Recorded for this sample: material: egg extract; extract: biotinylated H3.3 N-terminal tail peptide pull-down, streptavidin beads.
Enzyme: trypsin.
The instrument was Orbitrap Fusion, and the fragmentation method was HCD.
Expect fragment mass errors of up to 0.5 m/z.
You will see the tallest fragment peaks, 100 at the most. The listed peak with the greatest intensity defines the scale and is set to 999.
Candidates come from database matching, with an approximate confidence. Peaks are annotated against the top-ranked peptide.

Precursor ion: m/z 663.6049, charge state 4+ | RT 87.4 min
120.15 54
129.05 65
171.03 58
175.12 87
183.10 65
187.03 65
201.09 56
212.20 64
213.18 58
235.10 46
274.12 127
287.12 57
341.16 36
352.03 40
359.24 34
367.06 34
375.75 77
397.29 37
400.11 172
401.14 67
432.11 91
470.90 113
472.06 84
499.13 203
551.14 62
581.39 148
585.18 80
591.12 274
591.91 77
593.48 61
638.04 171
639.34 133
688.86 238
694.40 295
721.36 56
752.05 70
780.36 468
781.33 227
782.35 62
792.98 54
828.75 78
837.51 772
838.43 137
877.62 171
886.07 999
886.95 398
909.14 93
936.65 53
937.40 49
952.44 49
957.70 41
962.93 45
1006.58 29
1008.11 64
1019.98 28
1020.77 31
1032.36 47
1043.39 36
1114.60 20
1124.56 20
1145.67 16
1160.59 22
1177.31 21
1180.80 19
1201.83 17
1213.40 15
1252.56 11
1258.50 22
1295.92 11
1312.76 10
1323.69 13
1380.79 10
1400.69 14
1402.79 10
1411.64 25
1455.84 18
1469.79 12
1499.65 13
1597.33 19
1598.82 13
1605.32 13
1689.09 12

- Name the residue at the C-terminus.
  It is arginine (R).

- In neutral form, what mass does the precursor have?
  Result 2650.390 Da; calc: (m/z − 1.00728) × 4.

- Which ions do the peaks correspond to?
  175.12: y1 +R, 274.12: y2 +V, 581.39: y9^2+, 638.04: y10^2+ +L, 694.40: y11^2+ +L, 752.05: y12^2+ +D, 837.51: y14^2+ +NG, 886.07: y15^2+ +P, 591.12: y15^3+, 936.65: y16^2+ +T, 400.11: b3 +FDH, 499.13: b4 +V, 962.93: y17-H2O^2+, 235.10: a2, 780.36: b7 or y13^2+

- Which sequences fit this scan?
  FDHVPLATPNGDLLIRDLNFEVR, probability 99%

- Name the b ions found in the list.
  b3 and b4.

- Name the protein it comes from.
  ATP-binding cassette sub-family D member 3 (abcd3.S, Q6IRQ1), residues 440 to 462.